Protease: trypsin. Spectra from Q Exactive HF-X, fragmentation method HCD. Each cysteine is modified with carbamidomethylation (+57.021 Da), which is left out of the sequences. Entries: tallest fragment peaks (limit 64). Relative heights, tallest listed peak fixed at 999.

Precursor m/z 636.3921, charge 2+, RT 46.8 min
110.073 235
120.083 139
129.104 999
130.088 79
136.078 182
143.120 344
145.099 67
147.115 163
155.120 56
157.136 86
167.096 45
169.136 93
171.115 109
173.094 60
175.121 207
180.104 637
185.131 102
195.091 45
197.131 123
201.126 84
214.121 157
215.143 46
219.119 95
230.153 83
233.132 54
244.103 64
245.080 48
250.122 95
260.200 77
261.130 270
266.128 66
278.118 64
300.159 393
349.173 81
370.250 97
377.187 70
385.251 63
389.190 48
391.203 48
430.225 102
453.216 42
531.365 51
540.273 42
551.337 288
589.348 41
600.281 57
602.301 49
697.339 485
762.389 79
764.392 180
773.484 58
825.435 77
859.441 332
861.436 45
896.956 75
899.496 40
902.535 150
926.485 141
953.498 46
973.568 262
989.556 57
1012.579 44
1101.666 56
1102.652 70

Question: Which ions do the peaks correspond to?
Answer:
147.115	y1
260.200	y2
773.484	y7
902.535	y8
973.568	y9
1101.666	y10
551.337	y10 2+
171.115	b2
370.250	b4
899.496	b9
1012.579	b10
129.104	y1-H2O
130.088	y1-NH3
143.120	a2
385.251	int ISAL

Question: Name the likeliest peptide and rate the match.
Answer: GIKAEEISALIK
Confidence in the match: 0.99
Other possibilities: n/a
Probable co-eluting peptide: LM[Oxidation]VNYLAGHPYQNVTKPFYDR/4 at m/z 636.33, with y1 175.121, b2 261.130, y3 453.216, y5 697.339, y6 825.435, y7 926.485